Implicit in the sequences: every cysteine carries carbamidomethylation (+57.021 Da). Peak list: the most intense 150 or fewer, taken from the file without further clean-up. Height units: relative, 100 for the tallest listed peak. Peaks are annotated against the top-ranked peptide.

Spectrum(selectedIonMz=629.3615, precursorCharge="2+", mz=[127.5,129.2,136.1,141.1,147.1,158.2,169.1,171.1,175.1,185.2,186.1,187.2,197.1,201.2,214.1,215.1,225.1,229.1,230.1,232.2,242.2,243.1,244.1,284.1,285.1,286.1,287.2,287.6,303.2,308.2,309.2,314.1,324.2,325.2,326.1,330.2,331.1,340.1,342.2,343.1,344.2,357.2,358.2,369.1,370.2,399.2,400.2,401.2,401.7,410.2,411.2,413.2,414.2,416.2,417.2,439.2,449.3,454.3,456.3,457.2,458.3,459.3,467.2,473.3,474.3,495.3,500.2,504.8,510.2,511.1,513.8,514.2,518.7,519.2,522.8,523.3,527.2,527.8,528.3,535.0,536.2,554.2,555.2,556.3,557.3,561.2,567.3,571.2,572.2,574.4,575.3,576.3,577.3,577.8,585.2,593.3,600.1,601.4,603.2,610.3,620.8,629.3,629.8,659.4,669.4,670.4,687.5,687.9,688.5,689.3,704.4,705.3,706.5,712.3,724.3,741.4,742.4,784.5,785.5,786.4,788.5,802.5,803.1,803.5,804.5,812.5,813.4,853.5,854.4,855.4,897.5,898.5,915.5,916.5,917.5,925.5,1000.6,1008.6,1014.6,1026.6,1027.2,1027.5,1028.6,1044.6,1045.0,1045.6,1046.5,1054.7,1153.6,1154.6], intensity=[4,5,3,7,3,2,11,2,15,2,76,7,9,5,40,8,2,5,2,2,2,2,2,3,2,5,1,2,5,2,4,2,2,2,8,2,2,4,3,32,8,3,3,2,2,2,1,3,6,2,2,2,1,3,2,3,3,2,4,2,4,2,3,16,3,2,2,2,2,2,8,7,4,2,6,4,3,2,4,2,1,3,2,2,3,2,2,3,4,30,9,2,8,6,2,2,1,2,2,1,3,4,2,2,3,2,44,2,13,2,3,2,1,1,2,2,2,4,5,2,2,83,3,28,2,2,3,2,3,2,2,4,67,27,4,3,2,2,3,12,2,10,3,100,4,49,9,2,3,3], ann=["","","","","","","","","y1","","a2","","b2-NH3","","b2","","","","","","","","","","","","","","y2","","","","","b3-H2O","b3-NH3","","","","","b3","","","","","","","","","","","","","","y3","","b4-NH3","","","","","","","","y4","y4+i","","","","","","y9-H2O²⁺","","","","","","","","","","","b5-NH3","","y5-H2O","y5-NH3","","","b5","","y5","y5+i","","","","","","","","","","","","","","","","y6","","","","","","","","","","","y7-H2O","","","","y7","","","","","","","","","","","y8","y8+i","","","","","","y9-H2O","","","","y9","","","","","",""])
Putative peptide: NVEIDLTGLKR
Match confidence: 99%
Also possible: none in contention
Formula: C54H96N16O18; Calculated monoisotopic mass: 1256.7089 Da; Cleavages seen: 9 of 10; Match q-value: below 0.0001; Observed mass: 1256.708 Da

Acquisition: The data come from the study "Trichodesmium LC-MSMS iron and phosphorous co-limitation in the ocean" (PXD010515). Organism: Trichodesmium erythraeum IMS101. Sample conditions: strain: IMS101. Proteins were digested with trypsin. Analysis was carried out on Orbitrap Fusion. Fragment m/z values are accurate only to about 0.5.